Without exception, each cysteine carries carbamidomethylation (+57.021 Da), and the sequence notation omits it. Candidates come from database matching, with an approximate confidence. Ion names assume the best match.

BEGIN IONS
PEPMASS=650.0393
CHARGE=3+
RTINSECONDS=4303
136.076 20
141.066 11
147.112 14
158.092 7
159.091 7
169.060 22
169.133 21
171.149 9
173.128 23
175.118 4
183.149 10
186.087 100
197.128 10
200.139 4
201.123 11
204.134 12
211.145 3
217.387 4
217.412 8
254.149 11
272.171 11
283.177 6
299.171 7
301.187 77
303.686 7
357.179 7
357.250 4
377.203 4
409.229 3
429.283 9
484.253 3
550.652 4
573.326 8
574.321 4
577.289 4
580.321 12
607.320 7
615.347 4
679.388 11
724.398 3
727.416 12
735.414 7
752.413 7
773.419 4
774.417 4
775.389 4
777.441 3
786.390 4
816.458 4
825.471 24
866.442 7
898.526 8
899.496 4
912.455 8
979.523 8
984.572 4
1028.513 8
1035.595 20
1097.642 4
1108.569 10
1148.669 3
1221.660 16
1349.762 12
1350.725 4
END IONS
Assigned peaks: y1 +K = 147.112; y2 +G = 204.134; y3 +P = 301.187; y4 +K = 429.283; y9 = 1035.595; y10 +I = 1148.669; y13²⁺ +GTF = 727.416; y15²⁺ +PV = 825.471; y15³⁺ = 550.652; b2 +AN = 186.087; b3 +I = 299.171; y3-H2O = 283.177; y15-H2O²⁺ = 816.458; b2-NH3 = 169.060; a2 = 158.092; internal-PV-CO = 169.133; internal-IP-CO = 183.149; internal-PV = 197.128; internal-IP = 211.145; internal-PVG = 254.149; internal-NIE = 357.179; internal-PVGTFI = 615.347
Peptide: ANIPVGTFIHNIELKPGK [almost certain]
Elemental formula: C90H146N24O24; Explained intensity: 56%; Taxon: Streptococcus mutans; Neutral mass: 1947.096 Da; Peptide ends: one end was not made by the enzyme; Order not shown by the fragments: A1-N2, P4-V5, G6-F8, H10-L14

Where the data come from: Origin (species): Streptococcus mutans serotype C. The sample: material: cytoplasmic membrane; medium: Terleckyj defined medium; genotype: wild type. Enzyme: trypsin. Spectrometer: Q Exactive HF.